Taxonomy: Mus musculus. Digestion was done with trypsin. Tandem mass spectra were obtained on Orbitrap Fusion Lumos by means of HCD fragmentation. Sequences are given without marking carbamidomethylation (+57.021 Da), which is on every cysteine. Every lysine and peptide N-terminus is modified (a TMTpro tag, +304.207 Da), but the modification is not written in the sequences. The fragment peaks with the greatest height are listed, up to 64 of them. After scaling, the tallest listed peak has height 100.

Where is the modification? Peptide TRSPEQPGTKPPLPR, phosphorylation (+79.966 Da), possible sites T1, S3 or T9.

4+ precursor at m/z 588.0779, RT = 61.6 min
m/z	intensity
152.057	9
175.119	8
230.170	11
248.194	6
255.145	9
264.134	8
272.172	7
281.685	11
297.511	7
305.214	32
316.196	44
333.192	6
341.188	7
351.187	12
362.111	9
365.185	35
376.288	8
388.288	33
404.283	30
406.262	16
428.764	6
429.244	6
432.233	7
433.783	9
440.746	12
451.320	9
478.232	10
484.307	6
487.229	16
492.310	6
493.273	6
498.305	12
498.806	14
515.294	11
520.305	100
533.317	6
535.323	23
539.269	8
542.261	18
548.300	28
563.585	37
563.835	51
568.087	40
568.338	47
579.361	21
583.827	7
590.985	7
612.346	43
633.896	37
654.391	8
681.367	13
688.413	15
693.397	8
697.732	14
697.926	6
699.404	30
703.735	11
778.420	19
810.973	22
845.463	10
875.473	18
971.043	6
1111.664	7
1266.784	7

What is seen for b2++ at 281.685 and b1 at 406.262 fits S3 and does not fit T1. For b3++ at 365.185, y9++ at 633.896 and y12++ at 810.973, S3 gives a match and placement on T9 gives none. The modification is on S3: TRS(ph)PEQPGTKPPLPR.

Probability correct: 99%
Ions assigned: {"175.119": "y1", "255.145": "y2-NH3", "272.172": "y2", "281.685": "b2++", "305.214": "intact tag", "316.196": "b3-H3PO4++", "365.185": "b3++", "406.262": "b1", "429.244": "b5-H3PO4++", "478.232": "b5++", "493.273": "b6-H3PO4++", "542.261": "b6++", "563.585": "precursor-H3PO4++++", "563.835": "precursor-H3PO4++++ 13C", "579.361": "y5", "583.827": "precursor-NH3++++", "590.985": "b10+++", "633.896": "y9++", "697.926": "y10++", "810.973": "y12++", "1266.784": "y9"}